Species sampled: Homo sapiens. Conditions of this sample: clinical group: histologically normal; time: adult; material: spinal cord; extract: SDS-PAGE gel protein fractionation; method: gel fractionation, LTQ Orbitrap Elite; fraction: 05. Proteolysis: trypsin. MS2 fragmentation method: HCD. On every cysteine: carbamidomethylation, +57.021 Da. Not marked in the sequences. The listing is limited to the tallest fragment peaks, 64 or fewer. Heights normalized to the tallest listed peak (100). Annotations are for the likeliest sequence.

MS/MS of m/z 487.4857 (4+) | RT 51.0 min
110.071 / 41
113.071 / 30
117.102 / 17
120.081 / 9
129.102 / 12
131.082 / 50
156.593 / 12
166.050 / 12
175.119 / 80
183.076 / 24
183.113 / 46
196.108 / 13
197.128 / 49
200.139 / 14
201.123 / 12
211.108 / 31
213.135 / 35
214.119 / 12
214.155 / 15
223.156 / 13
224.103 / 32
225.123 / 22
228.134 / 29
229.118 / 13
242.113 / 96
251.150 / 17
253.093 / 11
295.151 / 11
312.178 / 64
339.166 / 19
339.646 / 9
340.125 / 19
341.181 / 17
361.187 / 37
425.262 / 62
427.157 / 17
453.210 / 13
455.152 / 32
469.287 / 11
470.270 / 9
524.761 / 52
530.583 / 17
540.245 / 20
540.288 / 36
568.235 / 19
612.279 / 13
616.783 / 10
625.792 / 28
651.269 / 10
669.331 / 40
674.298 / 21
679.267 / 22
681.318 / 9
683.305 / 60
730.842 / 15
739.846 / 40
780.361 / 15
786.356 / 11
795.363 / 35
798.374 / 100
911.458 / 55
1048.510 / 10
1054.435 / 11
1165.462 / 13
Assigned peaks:
- 175.119: y1 +R
- 312.178: y2 +H
- 156.593: y2^2
- 425.262: y3 +I
- 213.135: y3^2
- 540.288: y4 +D
- 669.331: y5 +E
- 798.374: y6 +E
- 911.458: y7 +L
- 1048.510: y8 +H
- 524.761: y8^2
- 625.792: y10^2 +SD
- 683.305: y11^2 +D
- 739.846: y12^2 +L
- 242.113: b2 +[+42.0106]-AQ
- 341.181: b3 +V
- 295.151: y2-NH3
- 780.361: y6-H2O
- 616.783: y10-H2O^2
- 674.298: y11-H2O^2
- 730.842: y12-H2O^2
- 795.363: y13-NH3^2
- 224.103: b2-H2O
- 214.119: a2
- 200.139: int(QV-CO)
- 201.123: int(LD-CO)
- 223.156: int(HL-CO)
- 228.134: int(QV)
- 229.118: int(LD)
- 251.150: int(HL)
- 253.093: int(DH)
- 340.125: int(SDH)
- 453.210: int(SDHL)
- 455.152: int(DSDH)
- 110.071: imm H
Likeliest peptide: [+42.0106]-AQVQLDSDHLEEDIHR (0.99)
Mods: acetylation on the N-terminus | Calculated mass: 1945.9130 Da | Precursor error: +0.4 ppm | From protein: Neurofilament medium polypeptide (NEFM, P07197) | Observed mass: 1945.914 Da | Order taken from the database: A1-Q2, S7-D8